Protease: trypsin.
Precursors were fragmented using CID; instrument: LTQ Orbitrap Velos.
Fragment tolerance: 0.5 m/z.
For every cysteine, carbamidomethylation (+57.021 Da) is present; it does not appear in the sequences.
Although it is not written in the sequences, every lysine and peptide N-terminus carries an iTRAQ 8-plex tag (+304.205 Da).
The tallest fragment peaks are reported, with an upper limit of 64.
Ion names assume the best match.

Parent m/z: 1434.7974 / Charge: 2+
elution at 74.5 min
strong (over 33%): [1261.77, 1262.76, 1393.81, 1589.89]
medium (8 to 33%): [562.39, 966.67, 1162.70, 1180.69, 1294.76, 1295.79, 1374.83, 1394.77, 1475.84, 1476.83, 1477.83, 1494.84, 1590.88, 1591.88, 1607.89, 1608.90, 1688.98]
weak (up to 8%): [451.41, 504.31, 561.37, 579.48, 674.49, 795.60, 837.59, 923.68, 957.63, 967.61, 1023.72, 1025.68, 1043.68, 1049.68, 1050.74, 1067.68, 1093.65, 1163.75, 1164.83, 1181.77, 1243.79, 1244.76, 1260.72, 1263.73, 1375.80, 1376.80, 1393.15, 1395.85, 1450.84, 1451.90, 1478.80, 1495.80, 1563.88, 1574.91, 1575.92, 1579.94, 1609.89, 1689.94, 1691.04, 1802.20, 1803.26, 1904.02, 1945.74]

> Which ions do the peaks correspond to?
451.41 [y1 +K]; 579.48 [y2 +Q]; 795.60 [y4 +TD]; 923.68 [y5 +Q]; 1093.65 [y7 +GI]; 1261.77 [y9 +PA]; 1374.83 [y10 +I]; 1475.84 [y11 +T]; 1574.91 [y12 +V]; 1688.98 [y13 +N]; 1802.20 [y14 +I]; 504.31 [b2 +AQ]; 674.49 [b4 +GL]; 837.59 [b5 +Y]; 966.67 [b6 +E]; 1067.68 [b7 +T]; 1180.69 [b8 +I]; 1294.76 [b9 +N]; 1393.81 [b10 +V]; 1494.84 [b11 +T]; 1607.89 [b12 +I]; 562.39 [y2-NH3]; 1243.79 [y9-H2O]; 1244.76 [y9-NH3]; 1049.68 [b7-H2O]; 1162.70 [b8-H2O]; 1476.83 [b11-H2O]; 1589.89 [b12-H2O]; 1579.94 [a12]; 967.61 [b6 isotope]; 1050.74 [b7-H2O isotope]; 1181.77 [b8 isotope]; 1262.76 [y9 isotope]; 1295.79 [b9 isotope]; 1394.77 [b10 isotope]; 1495.80 [b11 isotope]; 1575.92 [y12 isotope]; 1590.88 [b12-H2O isotope]; 1608.90 [b12 isotope]; 1689.94 [y13 isotope]; 1803.26 [y14 isotope]

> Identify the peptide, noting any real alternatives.
AQGLYETINVTIPAGIQTDQK [0.99]

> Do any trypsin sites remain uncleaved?
None were missed.

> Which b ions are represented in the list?
b2, b4, b5, b6, b7, b8, b9, b10, b11 and b12.

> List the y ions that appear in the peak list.
y1, y2, y4, y5, y7, y9, y10, y11, y12, y13 and y14.

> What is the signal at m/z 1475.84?
m/z 1475.84: y11, the last 11 residues (TIPAGIQTDQK), charge 1+.